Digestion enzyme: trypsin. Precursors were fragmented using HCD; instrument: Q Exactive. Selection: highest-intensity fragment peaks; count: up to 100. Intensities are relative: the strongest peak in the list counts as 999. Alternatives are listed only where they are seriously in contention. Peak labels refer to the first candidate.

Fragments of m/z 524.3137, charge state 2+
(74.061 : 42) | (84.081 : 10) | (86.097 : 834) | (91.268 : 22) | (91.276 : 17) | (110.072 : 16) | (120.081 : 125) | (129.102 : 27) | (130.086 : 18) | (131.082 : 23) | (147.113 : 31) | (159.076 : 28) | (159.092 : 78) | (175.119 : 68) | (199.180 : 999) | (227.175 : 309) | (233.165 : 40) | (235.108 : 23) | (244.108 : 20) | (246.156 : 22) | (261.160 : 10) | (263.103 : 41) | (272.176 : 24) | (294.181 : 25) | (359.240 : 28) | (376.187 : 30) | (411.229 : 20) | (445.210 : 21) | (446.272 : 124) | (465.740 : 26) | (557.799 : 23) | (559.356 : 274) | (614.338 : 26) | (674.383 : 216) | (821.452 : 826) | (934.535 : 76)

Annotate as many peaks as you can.
y1 +R (175.119); y2 +A (246.156); y3 +L (359.240); y4 +S (446.272); y5 +L (559.356); y6 +D (674.383); y7 +F (821.452); y7 2+ (411.229); y8 +I (934.535); b2 +II (227.175); a2 (199.180); internal IF-CO (233.165); internal FD-CO (235.108); internal IF (261.160); internal FD (263.103); internal IFD (376.187); immonium L/I (86.097); immonium F (120.081)

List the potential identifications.
IIFDLSLAR
How sure: 99%
Next best: none close